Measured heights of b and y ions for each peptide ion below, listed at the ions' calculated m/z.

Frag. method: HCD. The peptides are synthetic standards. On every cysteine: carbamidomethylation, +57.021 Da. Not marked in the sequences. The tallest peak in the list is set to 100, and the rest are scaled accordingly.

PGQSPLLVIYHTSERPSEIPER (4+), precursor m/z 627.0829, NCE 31
155.0815 24 b2
175.1190 36 y1
283.1401 29 b3
370.1721 22 b4
401.2143 6 y3
414.2165 4 y7(2+)
479.9075 18 y12(3+)
492.2671 3 y8(2+)
514.2984 9 y4
534.2620 15 y13(3+)
556.7884 4 y9(2+)
560.3019 3 b15(3+)
571.9567 18 y14(3+)
580.3090 21 b6
600.3044 23 y10(2+)
604.9795 14 y15(3+)
621.6635 9 b17(3+)
642.6742 16 y16(3+)
643.3409 4 y5
650.8282 57 y11(2+)
653.8613 3 b12(2+)
680.3688 12 y17(3+)
693.3930 25 b7
702.3724 4 b19(3+)
712.7198 79 y18(3+)
719.3577 96 y12(2+)
730.3730 5 y6
741.7305 37 y19(3+)
784.4166 9 y20(3+)
792.4614 26 b8
800.8893 100 y13(2+)
803.4238 21 y21(3+)
827.4258 11 y7
857.4314 83 y14(2+)
905.5455 6 b9
906.9656 66 y15(2+)
963.5076 35 y16(2+)
1020.0496 8 y17(2+)
1068.5760 27 y18(2+)
1112.0920 10 y19(2+)
1112.5695 8 y9

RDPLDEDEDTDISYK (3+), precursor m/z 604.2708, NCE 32
147.1128 20 y1
199.1077 1 y3(2+)
241.6397 2 b4(2+)
272.1353 33 b2
299.1532 4 b5(2+)
310.1761 23 y2
363.6745 3 b6(2+)
369.1881 29 b3
397.2082 53 y3
421.1880 2 b7(2+)
482.2722 65 b4
510.2922 24 y4
543.2227 1 b9(2+)
593.7466 2 b10(2+)
597.2991 100 b5
625.3192 25 y5
726.3417 62 b6
841.3687 92 b7
970.4113 22 b8
1085.4382 16 b9
1214.5059 1 y10
1301.5128 6 b11
1329.5328 1 y11

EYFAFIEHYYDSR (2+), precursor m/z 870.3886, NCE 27
175.1190 4 y1
262.1510 100 y2
293.1132 32 b2
377.1779 6 y3
440.1816 25 b3
511.2187 19 b4
540.2413 12 y4
615.2829 18 y9(2+)
650.8015 21 y10(2+)
658.2871 15 b5
703.3046 20 y5
724.3357 39 y11(2+)
805.8674 8 y12(2+)
840.3635 39 y6
900.4138 3 b7
969.4061 60 y7
1037.4727 9 b8
1082.4901 51 y8
1200.5360 7 b9
1229.5586 47 y9
1300.5957 28 y10
1447.6641 17 y11
1478.6263 34 b11

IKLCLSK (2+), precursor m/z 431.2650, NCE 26
147.1128 6 y1
234.1448 6 y2
242.1863 11 b2
347.2289 5 y3
355.2704 3 b3
374.7229 41 y6(2+)
507.2596 12 y4
515.3010 2 b4
620.3436 100 y5
715.4171 2 b6
748.4386 35 y6

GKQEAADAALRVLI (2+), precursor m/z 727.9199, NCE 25
132.1019 9 y1
186.1237 26 b2
245.1860 6 y2
314.1823 20 b3
443.2249 17 b4
500.3555 15 y4
514.2620 19 b5
556.2964 13 b11(2+)
585.2991 16 b6
605.8306 51 b12(2+)
613.4396 13 y5
635.3617 19 y12(2+)
662.3726 100 b13(2+)
684.4767 13 y6
699.4092 10 y13(2+)
700.3260 19 b7
755.5138 30 y7
771.3632 9 b8
870.5407 34 y8
941.5778 42 y9
955.4843 7 b10
1012.6149 30 y10
1141.6576 31 y11
1269.7162 31 y12

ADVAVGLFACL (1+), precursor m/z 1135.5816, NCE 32
187.0713 2 b2
286.1397 85 b3
292.1326 74 y2
357.1768 100 b4
363.1697 18 y3
456.2453 41 b5
513.2667 52 b6
623.3221 2 y5
626.3508 35 b7
680.3436 2 y6
773.4192 12 b8
779.4120 3 y7
844.4564 4 b9

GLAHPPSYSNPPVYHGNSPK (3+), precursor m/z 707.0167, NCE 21
147.1128 2 y1
244.1656 3 y2
320.1641 5 y6(2+)
379.2088 42 b4
401.6957 3 y7(2+)
476.2616 3 b5
499.7563 3 y9(2+)
502.2620 6 y5
512.7460 12 b10(2+)
548.2827 100 y10(2+)
561.2723 11 b11(2+)
605.3042 6 y11(2+)
609.7988 3 b12(2+)
639.3209 6 y6
648.8202 3 y12(2+)
659.3329 3 b13(2+)
660.3464 2 b7
740.8646 2 b14(2+)
802.3842 8 y7
809.3940 6 b15(2+)
822.3943 8 y15(2+)
823.4097 6 b8
870.9207 91 y16(2+)
901.4526 3 y8
910.4418 6 b9
938.4423 5 b18(2+)
939.4501 8 y17(2+)
974.9686 3 y18(2+)
998.5054 29 y9
1024.4846 47 b10
1095.5582 11 y10

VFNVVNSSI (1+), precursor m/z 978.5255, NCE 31
247.1441 14 b2
306.1660 3 y3
361.1870 100 b3
420.2089 2 y4
460.2554 54 b4
519.2773 3 y5
559.3239 10 b5
673.3668 3 b6
760.3988 3 b7
847.4308 1 b8

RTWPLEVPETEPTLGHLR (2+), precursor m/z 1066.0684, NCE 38
175.1190 100 y1
258.1561 6 b2
288.2030 12 y2
444.2354 25 b3
482.2834 6 y4
595.3674 6 y5
739.3859 6 y13(2+)
783.4148 62 b6
793.4679 94 y7
882.4832 31 b7
1023.5582 25 y9
1108.5786 6 b9
1249.6536 62 y11
1338.6688 31 b11
1348.7219 12 y12

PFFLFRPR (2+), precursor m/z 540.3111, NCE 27
175.1190 30 y1
245.1284 100 b2
272.1717 40 y2
392.1969 61 b3
418.2505 50 y6(2+)
428.2728 16 y3
491.7847 55 y7(2+)
505.2809 19 b4
575.3412 39 y4
652.3494 4 b5
688.4253 36 y5
808.4504 30 b6
835.4937 71 y6
905.5032 13 b7
982.5621 24 y7